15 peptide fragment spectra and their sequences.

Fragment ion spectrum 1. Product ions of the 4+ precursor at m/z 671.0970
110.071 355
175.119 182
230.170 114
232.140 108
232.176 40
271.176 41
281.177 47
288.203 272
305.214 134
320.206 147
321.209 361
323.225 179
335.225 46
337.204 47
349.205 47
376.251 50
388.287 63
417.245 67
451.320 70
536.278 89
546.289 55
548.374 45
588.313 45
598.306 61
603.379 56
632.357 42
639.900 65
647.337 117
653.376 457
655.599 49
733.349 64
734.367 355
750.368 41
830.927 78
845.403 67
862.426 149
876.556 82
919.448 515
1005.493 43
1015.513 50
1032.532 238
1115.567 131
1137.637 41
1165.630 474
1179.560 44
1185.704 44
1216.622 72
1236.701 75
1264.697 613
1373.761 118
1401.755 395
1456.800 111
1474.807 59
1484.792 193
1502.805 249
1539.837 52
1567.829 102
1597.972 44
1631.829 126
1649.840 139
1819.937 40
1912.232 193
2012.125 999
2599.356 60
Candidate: [TMTpro]-LGQYRNEVHTM[Oxidation]LGQSTEEIR
How sure: confident
Mass error: +0.9 ppm
Bonds covered: 14 of 19
Neutral mass: 2680.359 Da
Marked peaks: 1264.697 is b8, 919.448 is y8, 1165.630 is b7, 1401.755 is b9, 734.367 is y6, 110.071 is imm H, 288.203 is y2, 1502.805 is b10, 1032.532 is y9, 1484.792 is b10-H2O, 175.119 is y1, 862.426 is y7, 1649.840 is b11, 305.214 is intact tag, 1115.567 is y10-CH4SO, 1631.829 is b11-H2O, 1373.761 is a9, 647.337 is y5, 1236.701 is a8, 1216.622 is y11-CH4SO, 417.245 is y3, 845.403 is y7-NH3, 1474.807 is a10, 603.379 is b3, 546.289 is y4, 1015.513 is y9-NH3, 588.313 is b12^3, 1179.560 is y10, 1137.637 is a7, 271.176 is y2-NH3, 750.368 is y13-NH3^2, 1819.937 is b13

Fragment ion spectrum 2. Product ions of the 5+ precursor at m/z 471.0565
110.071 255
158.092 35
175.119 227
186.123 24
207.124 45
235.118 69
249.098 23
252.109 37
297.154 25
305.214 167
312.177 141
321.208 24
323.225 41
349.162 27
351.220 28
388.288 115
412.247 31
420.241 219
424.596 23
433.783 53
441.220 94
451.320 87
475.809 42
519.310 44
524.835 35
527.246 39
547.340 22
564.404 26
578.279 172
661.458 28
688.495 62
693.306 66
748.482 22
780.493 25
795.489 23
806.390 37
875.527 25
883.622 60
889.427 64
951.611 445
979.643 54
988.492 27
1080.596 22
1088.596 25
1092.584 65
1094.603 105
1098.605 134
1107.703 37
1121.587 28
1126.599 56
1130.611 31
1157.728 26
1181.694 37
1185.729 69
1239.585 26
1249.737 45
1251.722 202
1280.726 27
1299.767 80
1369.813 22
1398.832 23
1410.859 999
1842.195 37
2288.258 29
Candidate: [TMTpro]-DVK[TMTpro]PHNVM[Oxidation]IDHEHR
How sure: confident
Mass error: -0.0 ppm
Bonds covered: 13 of 13
Neutral mass: 2350.246 Da
Marked peaks: 951.611 is b3, 110.071 is imm H, 175.119 is y1, 420.241 is b1, 578.279 is y4, 305.214 is intact tag, 312.177 is y2, 441.220 is y3, 1299.767 is b6, 1185.729 is b5, 693.306 is y5, 889.427 is y7-CH4SO, 519.310 is b2, 806.390 is y6, 158.092 is y1-NH3, 524.835 is b4^2, 349.162 is int(PHN), 988.492 is y8-CH4SO, 1157.728 is a5, 1398.832 is b7

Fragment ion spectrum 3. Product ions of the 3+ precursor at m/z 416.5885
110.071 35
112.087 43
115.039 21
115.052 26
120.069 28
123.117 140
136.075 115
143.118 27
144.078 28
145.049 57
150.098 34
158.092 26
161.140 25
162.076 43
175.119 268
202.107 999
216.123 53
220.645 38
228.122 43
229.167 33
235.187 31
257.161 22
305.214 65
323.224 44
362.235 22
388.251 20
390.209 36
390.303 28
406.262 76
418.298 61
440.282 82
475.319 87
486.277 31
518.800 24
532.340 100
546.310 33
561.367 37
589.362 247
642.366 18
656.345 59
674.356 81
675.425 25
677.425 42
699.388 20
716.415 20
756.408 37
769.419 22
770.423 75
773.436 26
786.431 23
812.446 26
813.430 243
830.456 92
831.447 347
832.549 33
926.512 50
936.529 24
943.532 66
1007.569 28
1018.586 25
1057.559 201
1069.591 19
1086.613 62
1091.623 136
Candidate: [TMTpro]-LGGGLGGTRR
How sure: confident
Mass error: +0.5 ppm
Bonds covered: 6 of 9
Neutral mass: 1246.744 Da
Marked peaks: 175.119 is y1, 589.362 is b4, 813.430 is y9-NH3, 532.340 is b3, 830.456 is y9, 475.319 is b2, 305.214 is intact tag, 418.298 is b1, 112.087 is imm R-NH3, 561.367 is a4, 756.408 is y8-NH3, 546.310 is y5, 390.303 is a1, 812.446 is y9-H2O, 158.092 is y1-NH3, 773.436 is y8, 716.415 is y7, 699.388 is y7-NH3, 642.366 is y6-NH3

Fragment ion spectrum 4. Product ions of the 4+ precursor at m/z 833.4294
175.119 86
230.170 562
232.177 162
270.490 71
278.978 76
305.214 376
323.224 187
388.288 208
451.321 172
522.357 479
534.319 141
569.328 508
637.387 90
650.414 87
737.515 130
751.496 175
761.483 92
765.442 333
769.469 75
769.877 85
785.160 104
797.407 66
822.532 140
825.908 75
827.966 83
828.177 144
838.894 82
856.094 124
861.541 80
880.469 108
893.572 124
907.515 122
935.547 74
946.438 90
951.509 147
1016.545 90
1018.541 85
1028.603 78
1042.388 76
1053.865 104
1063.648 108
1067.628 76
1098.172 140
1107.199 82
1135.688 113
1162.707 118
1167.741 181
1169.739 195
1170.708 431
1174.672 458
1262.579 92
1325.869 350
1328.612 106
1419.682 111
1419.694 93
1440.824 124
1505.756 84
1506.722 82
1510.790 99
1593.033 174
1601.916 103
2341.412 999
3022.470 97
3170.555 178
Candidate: [+304.2071]-K[+304.2071]GTGDC[+45.9877]SDEEVDGK[+304.2071]ADGADAK[+304.2071]
How sure: fairly confident
Neutral mass: 3329.688 Da
Marked peaks: 522.357 is y2, 305.214 is intact tag, 765.442 is y5, 451.321 is y1, 951.509 is y7, 534.319 is b5^2, 737.515 is b1, 856.094 is b16^3, 1440.824 is y9, 880.469 is y6, 637.387 is y3, 827.966 is y11^2, 838.894 is b10^2, 1067.628 is b5

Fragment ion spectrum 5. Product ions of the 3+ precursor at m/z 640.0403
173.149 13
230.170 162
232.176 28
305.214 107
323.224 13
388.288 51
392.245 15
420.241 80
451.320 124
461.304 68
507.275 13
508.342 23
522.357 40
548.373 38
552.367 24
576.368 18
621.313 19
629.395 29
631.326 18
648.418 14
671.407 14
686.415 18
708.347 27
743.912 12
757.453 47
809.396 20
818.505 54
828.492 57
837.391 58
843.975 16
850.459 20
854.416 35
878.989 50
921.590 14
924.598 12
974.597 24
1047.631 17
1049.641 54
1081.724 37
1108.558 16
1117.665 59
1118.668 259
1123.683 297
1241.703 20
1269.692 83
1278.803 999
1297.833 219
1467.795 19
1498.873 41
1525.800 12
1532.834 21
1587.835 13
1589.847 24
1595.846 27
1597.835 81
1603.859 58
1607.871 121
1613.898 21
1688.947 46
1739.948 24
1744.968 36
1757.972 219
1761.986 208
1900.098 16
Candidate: [TMTpro]-DSNSEK[TMTpro]PTK[TMTpro]
How sure: fairly confident
Mass error: +0.1 ppm
Bonds covered: 8 of 8
Neutral mass: 1917.099 Da
Marked peaks: 451.320 is y1, 305.214 is intact tag, 1269.692 is b6, 420.241 is b1, 837.391 is b5, 1498.873 is y8, 1081.724 is y4, 708.347 is b4, 552.367 is y2, 1241.703 is a6, 809.396 is a5, 621.313 is b3, 1467.795 is b8, 392.245 is a1, 507.275 is b2

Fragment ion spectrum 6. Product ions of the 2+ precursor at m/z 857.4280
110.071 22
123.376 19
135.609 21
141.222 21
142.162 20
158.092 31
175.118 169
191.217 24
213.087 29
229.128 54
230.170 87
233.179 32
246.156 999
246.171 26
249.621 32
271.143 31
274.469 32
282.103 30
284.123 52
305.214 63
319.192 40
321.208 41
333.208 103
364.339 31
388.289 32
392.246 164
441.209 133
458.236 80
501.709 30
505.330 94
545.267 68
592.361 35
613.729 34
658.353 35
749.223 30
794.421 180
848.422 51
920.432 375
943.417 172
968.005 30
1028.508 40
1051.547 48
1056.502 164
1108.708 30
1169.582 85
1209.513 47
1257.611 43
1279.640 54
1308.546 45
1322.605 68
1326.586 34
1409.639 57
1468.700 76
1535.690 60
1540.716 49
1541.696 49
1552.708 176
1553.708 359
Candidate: [+304.2071]-SLSSDC[+45.9877]ILSPDAR
How sure: fairly confident
Neutral mass: 1712.841 Da
Marked peaks: 246.156 is y2, 920.432 is y8, 794.421 is b5, 943.417 is b6, 175.118 is y1, 392.246 is b1, 1056.502 is b7, 441.209 is y4-NH3, 505.330 is b2, 1169.582 is b8, 458.236 is y4, 1468.700 is b11, 545.267 is y5, 1322.605 is y12, 305.214 is intact tag, 229.128 is y2-NH3, 284.123 is int(PDA), 848.422 is p-H2O^2, 1209.513 is y11, 1028.508 is a7, 658.353 is y6, 592.361 is b3, 158.092 is y1-NH3, 213.087 is int(PD)

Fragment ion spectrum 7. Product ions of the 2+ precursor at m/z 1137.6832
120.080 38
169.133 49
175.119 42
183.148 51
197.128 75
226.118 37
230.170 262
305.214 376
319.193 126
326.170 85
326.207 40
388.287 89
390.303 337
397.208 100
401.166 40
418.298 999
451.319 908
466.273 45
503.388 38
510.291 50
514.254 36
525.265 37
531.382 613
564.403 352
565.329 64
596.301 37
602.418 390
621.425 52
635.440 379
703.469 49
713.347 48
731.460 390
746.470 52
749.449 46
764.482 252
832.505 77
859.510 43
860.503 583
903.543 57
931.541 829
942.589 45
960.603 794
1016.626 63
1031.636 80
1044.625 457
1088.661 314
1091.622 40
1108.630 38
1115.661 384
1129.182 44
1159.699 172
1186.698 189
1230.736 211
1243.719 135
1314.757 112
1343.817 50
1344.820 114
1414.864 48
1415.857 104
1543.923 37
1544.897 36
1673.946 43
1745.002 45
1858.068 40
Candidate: [TMTpro]-IIAEEAIAAGAPVEALK[TMTpro]
How sure: confident
Mass error: +1.2 ppm
Bonds covered: 15 of 16
Neutral mass: 2273.352 Da
Marked peaks: 418.298 is b1, 451.319 is y1, 931.541 is b6, 960.603 is y6, 531.382 is b2, 860.503 is b5, 1044.625 is b7, 602.418 is b3, 731.460 is b4, 1115.661 is b8, 635.440 is y3, 305.214 is intact tag, 564.403 is y2, 390.303 is a1, 1088.661 is y8, 764.482 is y4, 1230.736 is y10, 1186.698 is b9, 1159.699 is y9, 1243.719 is b10, 1314.757 is b11, 397.208 is int(APVE), 326.170 is int(PVE), 1031.636 is y7, 832.505 is a5, 197.128 is int(PV), 1016.626 is a7, 903.543 is a6, 746.470 is y4-H2O, 510.291 is int(PVEAL), 1343.817 is y11, 703.469 is a4, 169.133 is int(PV-CO), 1414.864 is y12, 942.589 is y6-H2O, 401.166 is int(AEEA), 503.388 is a2, 226.118 is int(GAP)

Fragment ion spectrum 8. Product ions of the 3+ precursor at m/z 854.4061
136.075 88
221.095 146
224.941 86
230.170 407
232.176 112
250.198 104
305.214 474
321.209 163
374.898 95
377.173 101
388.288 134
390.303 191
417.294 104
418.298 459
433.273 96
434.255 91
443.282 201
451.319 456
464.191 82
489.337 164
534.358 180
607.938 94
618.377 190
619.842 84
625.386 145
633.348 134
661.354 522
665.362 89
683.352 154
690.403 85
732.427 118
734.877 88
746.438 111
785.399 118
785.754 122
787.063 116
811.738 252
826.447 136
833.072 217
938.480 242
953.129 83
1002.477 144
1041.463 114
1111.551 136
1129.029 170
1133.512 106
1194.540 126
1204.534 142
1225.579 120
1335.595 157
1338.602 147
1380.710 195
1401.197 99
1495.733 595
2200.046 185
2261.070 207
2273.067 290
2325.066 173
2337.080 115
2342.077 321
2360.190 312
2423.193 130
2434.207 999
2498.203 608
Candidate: [+304.2071]-LAEQAERYDDM[+15.9949]ATC[+45.9877]M[+15.9949]K[+304.2071]
How sure: fairly confident
Neutral mass: 2560.196 Da
Marked peaks: 1495.733 is b10, 305.214 is intact tag, 418.298 is b1, 451.319 is y1, 833.072 is p-CH4SO^3, 1380.710 is b9, 390.303 is a1, 618.377 is b3, 534.358 is y2-CH4SO, 489.337 is b2, 683.352 is y3-CH4SO, 1002.477 is y6-CH4SO, 633.348 is b8^2, 746.438 is b4, 136.075 is imm Y

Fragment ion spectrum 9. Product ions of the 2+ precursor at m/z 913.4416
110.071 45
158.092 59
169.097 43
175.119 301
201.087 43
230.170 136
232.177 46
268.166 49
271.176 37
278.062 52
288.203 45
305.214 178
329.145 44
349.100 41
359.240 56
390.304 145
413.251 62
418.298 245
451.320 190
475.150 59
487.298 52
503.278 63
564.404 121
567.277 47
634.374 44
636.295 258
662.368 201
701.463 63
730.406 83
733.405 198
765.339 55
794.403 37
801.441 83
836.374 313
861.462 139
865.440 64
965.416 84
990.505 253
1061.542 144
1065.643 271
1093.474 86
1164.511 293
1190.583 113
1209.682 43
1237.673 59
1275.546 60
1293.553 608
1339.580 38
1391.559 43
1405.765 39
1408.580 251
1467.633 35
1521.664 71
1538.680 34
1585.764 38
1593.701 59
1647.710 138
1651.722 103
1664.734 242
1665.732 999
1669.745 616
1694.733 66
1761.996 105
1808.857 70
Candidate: [+304.2071]-LDEAQEAEC[+45.9877]QALR
How sure: fairly confident
Neutral mass: 1824.869 Da
Marked peaks: 1293.553 is y11, 836.374 is y7, 175.119 is y1, 1164.511 is y10, 636.295 is y5, 990.505 is b6, 1408.580 is y12, 418.298 is b1, 662.368 is b3, 733.405 is b4, 305.214 is intact tag, 390.304 is a1, 1061.542 is b7, 861.462 is b5, 1190.583 is b8, 1093.474 is y9, 965.416 is y8, 1521.664 is b11-NH3, 1275.546 is y11-H2O, 158.092 is y1-NH3, 359.240 is y3, 765.339 is y6, 487.298 is y4, 278.062 is int(C[+45.9877]Q), 288.203 is y2, 329.145 is int(EAQ), 634.374 is a3, 201.087 is int(EA), 1391.559 is y12-NH3, 349.100 is int(C[+45.9877]QA), 1339.580 is b9, 271.176 is y2-NH3, 1467.633 is b10, 1538.680 is b11

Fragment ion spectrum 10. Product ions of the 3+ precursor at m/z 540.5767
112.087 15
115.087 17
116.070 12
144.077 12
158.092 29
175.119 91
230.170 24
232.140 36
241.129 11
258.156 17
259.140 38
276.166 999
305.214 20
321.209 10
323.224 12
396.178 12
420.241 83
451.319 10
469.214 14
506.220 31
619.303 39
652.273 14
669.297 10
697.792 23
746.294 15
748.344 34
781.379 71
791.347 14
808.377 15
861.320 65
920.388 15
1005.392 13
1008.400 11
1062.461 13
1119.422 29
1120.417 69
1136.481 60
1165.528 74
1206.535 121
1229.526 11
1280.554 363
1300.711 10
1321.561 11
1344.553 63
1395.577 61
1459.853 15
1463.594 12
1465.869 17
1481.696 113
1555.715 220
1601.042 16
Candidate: [+304.2071]-DC[+45.9877]M[+15.9949]RELDDTR
How sure: fairly confident
Neutral mass: 1618.708 Da
Marked peaks: 276.166 is y2, 1280.554 is b8-CH4SO, 175.119 is y1, 420.241 is b1, 1165.528 is b7-CH4SO, 1344.553 is b8, 1136.481 is y9-CH4SO, 619.303 is y5, 259.140 is y2-NH3, 748.344 is y6, 506.220 is y4, 158.092 is y1-NH3, 305.214 is intact tag, 258.156 is y2-H2O, 112.087 is imm R-NH3, 808.377 is b4-CH4SO, 652.273 is b3-CH4SO, 1229.526 is b7

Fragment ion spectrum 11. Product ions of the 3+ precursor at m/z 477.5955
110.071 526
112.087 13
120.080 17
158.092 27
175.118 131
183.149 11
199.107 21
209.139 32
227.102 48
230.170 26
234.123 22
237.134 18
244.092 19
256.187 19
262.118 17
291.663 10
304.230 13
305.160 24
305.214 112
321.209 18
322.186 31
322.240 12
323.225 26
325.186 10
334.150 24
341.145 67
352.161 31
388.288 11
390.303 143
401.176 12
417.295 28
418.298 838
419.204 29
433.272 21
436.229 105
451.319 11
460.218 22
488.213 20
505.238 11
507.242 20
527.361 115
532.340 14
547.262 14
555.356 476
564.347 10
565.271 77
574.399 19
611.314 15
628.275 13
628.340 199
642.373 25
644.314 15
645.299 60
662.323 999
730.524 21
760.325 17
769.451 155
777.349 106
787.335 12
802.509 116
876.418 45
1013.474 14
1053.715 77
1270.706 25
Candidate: [TMTpro]-LHVDPENFR
How sure: confident
Mass error: +0.6 ppm
Bonds covered: 8 of 8
Neutral mass: 1429.765 Da
Marked peaks: 662.323 is y5, 418.298 is b1, 110.071 is imm H, 555.356 is b2, 769.451 is b4, 390.303 is a1, 175.118 is y1, 527.361 is a2, 305.214 is intact tag, 777.349 is y6, 436.229 is y3, 565.271 is y4, 341.145 is int(PEN), 645.299 is y5-NH3, 227.102 is int(PE), 876.418 is y7, 209.139 is int(HV-CO), 322.186 is y2, 352.161 is int(HVD), 419.204 is y3-NH3, 158.092 is y1-NH3, 305.160 is y2-NH3, 234.123 is int(NF-CO), 199.107 is int(PE-CO), 488.213 is int(PENF), 507.242 is y8^2, 244.092 is int(EN), 237.134 is int(HV), 120.080 is imm F, 760.325 is y6-NH3, 262.118 is int(NF), 644.314 is y5-H2O, 1013.474 is y8, 547.262 is y4-H2O, 112.087 is imm R-NH3

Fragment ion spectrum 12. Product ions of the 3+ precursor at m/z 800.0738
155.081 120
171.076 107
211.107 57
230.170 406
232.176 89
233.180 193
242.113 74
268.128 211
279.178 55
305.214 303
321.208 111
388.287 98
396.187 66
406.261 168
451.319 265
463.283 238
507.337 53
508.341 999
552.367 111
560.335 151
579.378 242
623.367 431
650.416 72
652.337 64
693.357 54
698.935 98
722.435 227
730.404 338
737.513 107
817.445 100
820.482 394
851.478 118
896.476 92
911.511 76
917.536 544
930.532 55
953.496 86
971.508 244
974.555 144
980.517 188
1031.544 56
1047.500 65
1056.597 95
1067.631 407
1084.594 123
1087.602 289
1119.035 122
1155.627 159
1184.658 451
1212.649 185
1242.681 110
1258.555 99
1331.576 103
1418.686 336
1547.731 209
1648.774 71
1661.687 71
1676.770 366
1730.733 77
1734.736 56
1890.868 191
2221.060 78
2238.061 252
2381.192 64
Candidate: [+304.2071]-K[+304.2071]GTGDC[+45.9877]SDEEVDGK[+304.2071]
How sure: fairly confident
Neutral mass: 2397.200 Da
Marked peaks: 508.341 is y2, 623.367 is y3, 1067.631 is b5, 1676.770 is b10, 1418.686 is b8, 305.214 is intact tag, 451.319 is y1, 722.435 is y4, 1547.731 is b9, 1890.868 is b12, 980.517 is y6, 851.478 is y5, 737.513 is b1, 1331.576 is y9, 1648.774 is a10, 1661.687 is y13, 652.337 is b7^2

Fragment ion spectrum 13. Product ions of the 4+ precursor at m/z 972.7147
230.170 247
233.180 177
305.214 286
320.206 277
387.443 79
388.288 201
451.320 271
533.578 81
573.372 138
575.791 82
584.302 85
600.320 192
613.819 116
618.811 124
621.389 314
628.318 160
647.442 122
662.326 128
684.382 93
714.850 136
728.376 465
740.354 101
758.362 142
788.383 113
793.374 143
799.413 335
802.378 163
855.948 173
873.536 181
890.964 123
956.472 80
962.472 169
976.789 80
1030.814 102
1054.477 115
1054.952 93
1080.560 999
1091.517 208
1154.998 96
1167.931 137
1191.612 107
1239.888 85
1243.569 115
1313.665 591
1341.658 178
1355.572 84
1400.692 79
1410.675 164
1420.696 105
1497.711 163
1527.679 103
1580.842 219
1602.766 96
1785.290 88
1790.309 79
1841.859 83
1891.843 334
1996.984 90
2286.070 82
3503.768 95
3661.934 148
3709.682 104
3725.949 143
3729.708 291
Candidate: [+304.2071]-RVSGSSSDSSSSSSSSDSEAEGK[+304.2071]EYAAGC[+45.9877]K[+304.2071]
How sure: fairly confident
Neutral mass: 3886.830 Da
Marked peaks: 1080.560 is b8, 1313.665 is a11, 728.376 is y4, 799.413 is y5, 1891.843 is b17, 305.214 is intact tag, 451.320 is y1, 1580.842 is y9, 1091.517 is y7, 600.320 is y2, 1341.658 is b11, 962.472 is y6, 1410.675 is b12-H2O, 1497.711 is b13-H2O, 793.374 is b14-NH3^2, 758.362 is b13^2, 714.850 is b12^2, 662.326 is b11-H2O^2, 618.811 is b10-H2O^2, 890.964 is y11^2, 1602.766 is b14, 1996.984 is y13, 584.302 is b9^2, 2286.070 is y16, 575.791 is b9-NH3^2

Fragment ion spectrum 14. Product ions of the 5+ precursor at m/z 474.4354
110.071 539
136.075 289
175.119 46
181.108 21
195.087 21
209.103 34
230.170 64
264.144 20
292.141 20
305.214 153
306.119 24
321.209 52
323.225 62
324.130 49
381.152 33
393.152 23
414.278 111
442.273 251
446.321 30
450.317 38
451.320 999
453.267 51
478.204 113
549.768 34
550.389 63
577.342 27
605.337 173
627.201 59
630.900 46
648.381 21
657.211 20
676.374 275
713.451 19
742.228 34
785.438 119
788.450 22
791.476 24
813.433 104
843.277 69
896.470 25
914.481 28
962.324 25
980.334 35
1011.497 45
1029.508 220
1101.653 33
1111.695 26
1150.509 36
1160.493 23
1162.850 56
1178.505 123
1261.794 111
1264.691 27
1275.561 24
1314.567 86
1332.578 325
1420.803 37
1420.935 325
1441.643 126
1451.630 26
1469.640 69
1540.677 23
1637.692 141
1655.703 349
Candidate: [+304.2071]-HYAHTDC[+45.9877]PGHADYVK[+304.2071]
How sure: fairly confident
Neutral mass: 2367.141 Da
Marked peaks: 451.320 is y1, 110.071 is imm H, 1655.703 is b12, 1332.578 is b9, 136.075 is imm Y, 676.374 is b3, 442.273 is b1, 1029.508 is b6, 605.337 is b2, 305.214 is intact tag, 1637.692 is b12-H2O, 1441.643 is a10, 1178.505 is b7, 785.438 is a4, 478.204 is int(PGHAD), 414.278 is a1, 813.433 is b4, 1314.567 is b9-H2O, 1469.640 is b10, 550.389 is y2, 324.130 is int(HAD), 1011.497 is b6-H2O, 1150.509 is a7, 209.103 is int(AH), 381.152 is int(GHAD), 914.481 is b5, 577.342 is a2, 1451.630 is b10-H2O, 896.470 is b5-H2O, 1275.561 is b8, 1540.677 is b11, 1160.493 is b7-H2O, 181.108 is int(AH-CO), 195.087 is int(GH), 648.381 is a3, 292.141 is int(PGH), 713.451 is y3

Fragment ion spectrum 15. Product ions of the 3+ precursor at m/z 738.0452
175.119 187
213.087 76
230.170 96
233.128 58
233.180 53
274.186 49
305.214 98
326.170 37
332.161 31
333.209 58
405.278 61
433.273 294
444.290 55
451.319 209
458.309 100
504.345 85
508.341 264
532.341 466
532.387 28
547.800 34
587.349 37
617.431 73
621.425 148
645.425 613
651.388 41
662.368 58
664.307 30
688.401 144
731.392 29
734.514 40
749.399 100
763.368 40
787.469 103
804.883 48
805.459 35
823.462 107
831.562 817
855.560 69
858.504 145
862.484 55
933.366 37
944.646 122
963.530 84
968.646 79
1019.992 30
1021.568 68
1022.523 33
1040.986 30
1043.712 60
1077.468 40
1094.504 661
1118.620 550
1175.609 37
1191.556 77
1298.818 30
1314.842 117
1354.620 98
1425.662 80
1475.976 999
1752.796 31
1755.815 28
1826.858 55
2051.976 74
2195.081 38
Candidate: [+304.2071]-RPSANC[+45.9877]DPYAVTEAIVR
How sure: fairly confident
Neutral mass: 2211.114 Da
Marked peaks: 1094.504 is b7, 1118.620 is y10, 175.119 is y1, 858.504 is y8, 688.401 is y6, 787.469 is y7, 458.309 is y4, 305.214 is intact tag, 1354.620 is b9, 1425.662 is b10, 1191.556 is b8, 1021.568 is y9, 274.186 is y2, 804.883 is b12-NH3^2, 1077.468 is b7-NH3, 587.349 is y5, 332.161 is int(PYA)

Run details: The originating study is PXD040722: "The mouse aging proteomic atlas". Species of origin: Mus musculus. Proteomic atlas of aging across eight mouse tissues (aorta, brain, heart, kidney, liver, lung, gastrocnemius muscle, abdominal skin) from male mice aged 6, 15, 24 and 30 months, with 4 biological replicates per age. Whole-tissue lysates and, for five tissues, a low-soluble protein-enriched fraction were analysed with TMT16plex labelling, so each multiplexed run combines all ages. Digestion of the proteins employed trypsin. Spectrometer: Orbitrap Fusion Lumos.